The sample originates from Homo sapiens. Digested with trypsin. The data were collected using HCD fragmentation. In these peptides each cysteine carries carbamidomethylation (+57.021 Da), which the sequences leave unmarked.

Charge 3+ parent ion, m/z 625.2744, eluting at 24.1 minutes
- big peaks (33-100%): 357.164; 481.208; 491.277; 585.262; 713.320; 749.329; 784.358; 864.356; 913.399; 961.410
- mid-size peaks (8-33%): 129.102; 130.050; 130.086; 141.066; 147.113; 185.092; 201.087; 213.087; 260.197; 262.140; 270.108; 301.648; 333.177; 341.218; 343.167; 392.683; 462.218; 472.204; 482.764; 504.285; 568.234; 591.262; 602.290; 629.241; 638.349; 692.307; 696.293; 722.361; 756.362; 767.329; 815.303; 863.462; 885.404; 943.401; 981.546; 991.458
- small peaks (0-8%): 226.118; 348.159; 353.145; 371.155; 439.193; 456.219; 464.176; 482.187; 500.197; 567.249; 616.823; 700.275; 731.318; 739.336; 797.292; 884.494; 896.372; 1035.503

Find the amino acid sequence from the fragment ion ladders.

The uncharged mass of the precursor at m/z 625.2744 (3+) is 1872.801 Da.

y series from the C-terminal end, starting value H2O + H+ (19.018):
y1 147.113: +128.095 = K
y2 262.140: +115.027 = D
y3 333.177: +71.037 = A
y4 462.218: +129.041 = E
y5 591.262: +129.044 = E
y6 692.307: +101.045 = T
y7 749.329: +57.022 = G
y8 864.356: +115.027 = D
y9 961.410: +97.054 = P
Difference between MH+ and the last y ion: 912.40 = residues not identified by this step

b ions read from the N-terminal end; the starting point is a proton (1.007):
b? 456.219: +455.212 = residues not identified by this step
b? 585.262: +129.043 = E
b? 713.320: +128.058 = Q
b? 784.358: +71.038 = A
b? 913.399: +129.041 = E

These steps get as far as <455.212>EQAEPDGTEEADK, leaving the gaps open.

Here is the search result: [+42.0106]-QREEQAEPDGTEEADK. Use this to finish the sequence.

455.212 Da is [+42.0106]-QRE, whose residues add up to 455.213.
The peptide's calculated mass is 1872.797 Da.

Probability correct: 0.99
Interpreted peaks: 129.102 (y1-H2O), 130.086 (y1-NH3), 147.113 (y1), 185.092 (internal PD-CO), 201.087 (internal AE), 213.087 (internal PD), 262.140 (y2), 270.108 (internal PDG), 333.177 (y3), 348.159 (b5-H2O^2), 357.164 (b5^2), 371.155 (internal PDGT), 392.683 (b6^2), 439.193 (b3-NH3), 456.219 (b3), 462.218 (y4), 472.204 (y9-H2O^2), 481.208 (y9^2), 500.197 (internal PDGTE), 567.249 (b4-H2O), 568.234 (b4-NH3), 585.262 (b4), 591.262 (y5), 629.241 (internal PDGTEE), 692.307 (y6), 696.293 (b5-NH3), 713.320 (b5), 731.318 (y7-H2O), 749.329 (y7), 756.362 (a6), 767.329 (b6-NH3), 784.358 (b6), 864.356 (y8), 885.404 (a7), 896.372 (b7-NH3), 913.399 (b7), 943.401 (y9-H2O), 961.410 (y9)